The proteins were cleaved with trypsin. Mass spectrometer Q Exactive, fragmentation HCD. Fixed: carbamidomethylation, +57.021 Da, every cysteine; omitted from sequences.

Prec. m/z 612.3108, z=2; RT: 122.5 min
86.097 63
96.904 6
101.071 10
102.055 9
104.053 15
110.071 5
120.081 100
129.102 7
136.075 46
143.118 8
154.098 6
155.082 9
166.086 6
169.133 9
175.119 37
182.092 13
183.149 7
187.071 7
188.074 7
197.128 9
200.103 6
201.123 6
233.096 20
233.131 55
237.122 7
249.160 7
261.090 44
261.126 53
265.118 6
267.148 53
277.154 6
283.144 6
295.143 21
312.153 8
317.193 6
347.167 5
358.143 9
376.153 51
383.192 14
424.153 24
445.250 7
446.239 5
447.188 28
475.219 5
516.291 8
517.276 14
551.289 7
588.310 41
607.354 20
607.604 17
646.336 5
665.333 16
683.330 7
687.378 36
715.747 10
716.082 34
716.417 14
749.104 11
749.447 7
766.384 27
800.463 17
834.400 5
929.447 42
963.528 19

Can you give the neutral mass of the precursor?
1222.607 Da; that is (m/z − 1.00728) times 2.

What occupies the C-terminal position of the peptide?
Arginine, symbol R.

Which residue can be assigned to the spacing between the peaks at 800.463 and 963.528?
The interval measures 163.065 and matches tyrosine (Y), residue mass 163.063.

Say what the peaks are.
86.097 is imm(L/I); 102.055 is imm(E); 104.053 is imm(M); 136.075 is imm(Y); 175.119 is y1; 233.096 is a2; 261.090 is b2; 347.167 is y3; 424.153 is b3; 446.239 is y4; 517.276 is y5; 588.310 is y6; 687.378 is y7; 800.463 is y8; 963.528 is y9

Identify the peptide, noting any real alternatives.
MEYLVAAVGDR, probability 0.99

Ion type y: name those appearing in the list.
y1, y3, y4, y5, y6, y7, y8 and y9.

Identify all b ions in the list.
b2 and b3.

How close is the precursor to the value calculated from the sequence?
m/z (calc) = 612.3081; error = +4.4 ppm.

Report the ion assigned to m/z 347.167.
m/z 347.167 is identified as y3, representing the last 3 residues (GDR), charge 1+.